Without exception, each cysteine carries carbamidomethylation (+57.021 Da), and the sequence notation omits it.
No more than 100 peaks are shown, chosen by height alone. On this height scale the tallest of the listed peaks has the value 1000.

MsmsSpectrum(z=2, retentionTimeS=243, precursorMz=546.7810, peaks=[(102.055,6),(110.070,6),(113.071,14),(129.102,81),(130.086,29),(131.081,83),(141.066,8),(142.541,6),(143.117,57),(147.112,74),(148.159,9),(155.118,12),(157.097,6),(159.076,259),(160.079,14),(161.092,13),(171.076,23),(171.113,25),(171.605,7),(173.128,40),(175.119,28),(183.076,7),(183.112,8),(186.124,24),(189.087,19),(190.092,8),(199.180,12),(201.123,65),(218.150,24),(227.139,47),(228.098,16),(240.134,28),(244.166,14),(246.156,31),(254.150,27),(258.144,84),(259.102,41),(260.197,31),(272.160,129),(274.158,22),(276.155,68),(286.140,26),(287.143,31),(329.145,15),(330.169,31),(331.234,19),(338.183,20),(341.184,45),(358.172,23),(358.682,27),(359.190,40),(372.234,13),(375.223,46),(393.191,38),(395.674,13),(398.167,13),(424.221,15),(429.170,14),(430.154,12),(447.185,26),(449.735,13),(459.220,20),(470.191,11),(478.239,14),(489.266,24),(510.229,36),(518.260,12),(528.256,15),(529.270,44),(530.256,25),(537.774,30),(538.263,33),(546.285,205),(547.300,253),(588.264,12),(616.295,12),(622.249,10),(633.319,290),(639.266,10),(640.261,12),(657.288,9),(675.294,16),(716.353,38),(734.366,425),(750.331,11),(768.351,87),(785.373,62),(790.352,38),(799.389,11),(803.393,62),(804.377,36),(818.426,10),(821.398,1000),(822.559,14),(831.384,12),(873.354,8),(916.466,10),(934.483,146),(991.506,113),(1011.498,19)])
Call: TGLSTSGNVEK, probability 0.99
Modifications: none
Molecular formula: C44H77N13O19
Monoisotopic mass: 1091.5459 Da
Bonds covered: 9 of 10
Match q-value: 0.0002
Annotated peaks: 821.398: y8+; 734.366: y7+; 633.319: y6+; 159.076: b2+; 934.483: y9+; 272.160: b3+; 991.506: y10+; 258.144: y2-H2O+; 131.081: a2+; 129.102: y1-H2O+; 147.112: y1+; 276.155: y2+; 201.123: internal-LS; 803.393: y8-H2O+; 143.117: internal-GL-CO; 375.223: y3+; 341.184: b4-H2O+; 259.102: internal-SGN; 173.128: internal-LS-CO; 359.190: b4+; 716.353: y7-H2O+; 804.377: y8-NH3+; 538.263: precursor-NH3++; 537.774: precursor-H2O++; 130.086: y1-NH3+; 254.150: b3-H2O+; 358.682: y7-H2O++; 171.113: internal-GL; 489.266: y4+; 358.172: internal-SGNV; 171.076: internal-ST-H2O; 189.087: internal-ST; 244.166: a3+; 160.079: b2+ iso1; 161.092: internal-ST-CO; 616.295: y6-NH3+; 799.389: b9-H2O+; 916.466: y9-H2O+; 183.112: internal-LS-H2O; 141.066: b2-H2O+; 102.055: imm E

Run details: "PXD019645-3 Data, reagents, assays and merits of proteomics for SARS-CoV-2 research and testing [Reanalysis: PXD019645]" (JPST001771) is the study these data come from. Recorded for this sample: material: cells. The peptides result from digestion with trypsin. The mass spectrometer used for acquisition was Orbitrap Fusion Lumos.